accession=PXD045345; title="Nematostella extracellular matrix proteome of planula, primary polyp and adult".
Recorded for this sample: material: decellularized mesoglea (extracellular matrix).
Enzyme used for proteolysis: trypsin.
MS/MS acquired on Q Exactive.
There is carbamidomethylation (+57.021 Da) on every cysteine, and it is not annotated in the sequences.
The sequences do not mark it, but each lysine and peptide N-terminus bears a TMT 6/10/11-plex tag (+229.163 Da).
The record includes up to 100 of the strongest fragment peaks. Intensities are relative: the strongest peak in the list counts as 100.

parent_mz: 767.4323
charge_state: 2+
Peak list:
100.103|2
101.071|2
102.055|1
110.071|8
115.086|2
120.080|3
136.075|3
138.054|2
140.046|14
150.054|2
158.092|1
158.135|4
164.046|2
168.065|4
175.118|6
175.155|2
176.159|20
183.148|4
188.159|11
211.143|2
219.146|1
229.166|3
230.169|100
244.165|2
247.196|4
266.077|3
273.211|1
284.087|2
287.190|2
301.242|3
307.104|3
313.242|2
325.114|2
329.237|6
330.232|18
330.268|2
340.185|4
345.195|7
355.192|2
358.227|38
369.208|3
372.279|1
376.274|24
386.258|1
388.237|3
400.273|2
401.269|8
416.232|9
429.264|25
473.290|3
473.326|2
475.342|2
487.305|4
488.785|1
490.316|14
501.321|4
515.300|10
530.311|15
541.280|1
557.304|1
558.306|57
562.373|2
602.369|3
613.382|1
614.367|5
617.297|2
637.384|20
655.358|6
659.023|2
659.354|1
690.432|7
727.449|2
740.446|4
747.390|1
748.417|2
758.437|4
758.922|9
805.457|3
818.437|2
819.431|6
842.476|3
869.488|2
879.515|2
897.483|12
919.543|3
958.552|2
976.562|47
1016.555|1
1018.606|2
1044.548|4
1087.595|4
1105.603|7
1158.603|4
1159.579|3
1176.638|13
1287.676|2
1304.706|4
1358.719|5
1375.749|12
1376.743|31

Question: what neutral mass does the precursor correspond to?
1532.850 Da, i.e. (m/z − 1.00728) × 2.

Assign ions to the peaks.
y(1) (376.274); y(2) (490.316); y(3) (637.384); y(5) (879.515); y(6) (976.562); y(6)++ (488.785); y(7) (1105.603); y(8) (1176.638); b(1) (358.227); b(2) (429.264); b(3) (558.306); b(4) (655.358); b(6) (897.483); b(7) (1044.548); b(8) (1158.603); y(2)-NH3 (473.290); y(4)-H2O (748.417); y(6)-H2O (958.552); y(7)-H2O (1087.595); b(3)-NH3 (541.280); a(1) (330.232); a(2) (401.269); a(3) (530.311); a(6) (869.488); a(7) (1016.555); precursor-NH3++ (758.922); internal PI-CO (183.148); internal PI (211.143); internal EPI (340.185); Imm-Q (101.071); Imm-E (102.055); Imm-F (120.080); cleaved tag (230.169)

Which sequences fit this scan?
QAEPIEFNK [0.90]

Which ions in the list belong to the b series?
b1, b2, b3, b4, b6, b7 and b8.

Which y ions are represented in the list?
y1, y2, y3, y5, y6, y7 and y8.

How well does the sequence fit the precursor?
The theoretical value, m/z 767.4375, yields a relative error of -6.8 ppm.